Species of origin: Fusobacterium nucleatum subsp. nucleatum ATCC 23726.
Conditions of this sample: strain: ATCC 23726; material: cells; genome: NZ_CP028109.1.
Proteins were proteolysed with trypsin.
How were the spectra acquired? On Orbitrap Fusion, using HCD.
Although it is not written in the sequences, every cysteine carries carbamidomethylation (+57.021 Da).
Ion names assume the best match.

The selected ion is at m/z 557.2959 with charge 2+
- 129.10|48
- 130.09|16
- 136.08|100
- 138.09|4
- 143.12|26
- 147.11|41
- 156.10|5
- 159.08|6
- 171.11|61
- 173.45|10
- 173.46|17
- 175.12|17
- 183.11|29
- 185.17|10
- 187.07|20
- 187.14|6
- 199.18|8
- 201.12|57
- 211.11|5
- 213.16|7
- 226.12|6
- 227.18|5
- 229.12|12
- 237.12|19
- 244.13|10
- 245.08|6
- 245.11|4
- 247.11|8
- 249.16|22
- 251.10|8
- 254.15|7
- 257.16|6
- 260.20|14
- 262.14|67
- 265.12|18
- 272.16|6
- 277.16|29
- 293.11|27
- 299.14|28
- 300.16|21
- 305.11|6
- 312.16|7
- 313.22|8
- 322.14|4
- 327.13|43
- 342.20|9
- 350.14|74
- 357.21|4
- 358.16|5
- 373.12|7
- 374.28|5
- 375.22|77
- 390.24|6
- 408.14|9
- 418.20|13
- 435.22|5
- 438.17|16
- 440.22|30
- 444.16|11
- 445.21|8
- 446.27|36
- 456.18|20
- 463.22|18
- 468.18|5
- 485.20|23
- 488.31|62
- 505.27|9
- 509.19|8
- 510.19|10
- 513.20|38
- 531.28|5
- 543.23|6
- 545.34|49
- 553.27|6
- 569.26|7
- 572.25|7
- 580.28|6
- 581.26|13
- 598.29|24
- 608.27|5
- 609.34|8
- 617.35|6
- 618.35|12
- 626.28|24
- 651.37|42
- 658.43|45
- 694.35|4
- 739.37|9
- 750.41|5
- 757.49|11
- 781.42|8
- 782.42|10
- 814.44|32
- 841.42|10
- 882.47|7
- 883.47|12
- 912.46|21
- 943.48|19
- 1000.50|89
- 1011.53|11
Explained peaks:
147.11 y1+ +K
262.14 y2+ +D
375.22 y3+ +L
488.31 y4+ +L
651.37 y5+ +Y
814.44 y6+ +Y
943.48 y7+ +E
1000.50 y8+ +G
171.11 b2+ +IG
300.16 b3+ +E
463.22 b4+ +Y
626.28 b5+ +Y
739.37 b6+ +L
129.10 y1-H2O+
130.09 y1-NH3+
244.13 y2-H2O+
245.11 y2-NH3+
357.21 y3-H2O+
445.21 b4-H2O+
608.27 b5-H2O+
143.12 a2+
272.16 a3+
435.22 a4+
598.29 a5+
342.20 int. LLD
350.14 int. GEY
390.24 int. YLL
438.17 int. EYY-H2O
440.22 int. YYL
456.18 int. EYY
505.27 int. YLLD
513.20 int. GEYY
569.26 int. EYYL
136.08 Y immonium
Sequence: IGEYYLLDK, 0.99
Modifications: none
Calculated mass: 1112.5754 Da
Precursor mass error: +1.7 ppm
Share of listed intensity explained: 54%
Bonds covered: 8 of 8
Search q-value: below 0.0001
Organism: Fusobacterium nucleatum
Neutral mass: 1112.577 Da
Stretches of unproven order: none
Likely co-fragmented peptide: LGGLKPDCAVIVATVR [z=3] - y1+ 175.12, y4+ 446.27, y5+ 545.34, y6+ 658.43, y7+ 757.49, b8+ 841.42, b9+ 912.46, b10+ 1011.53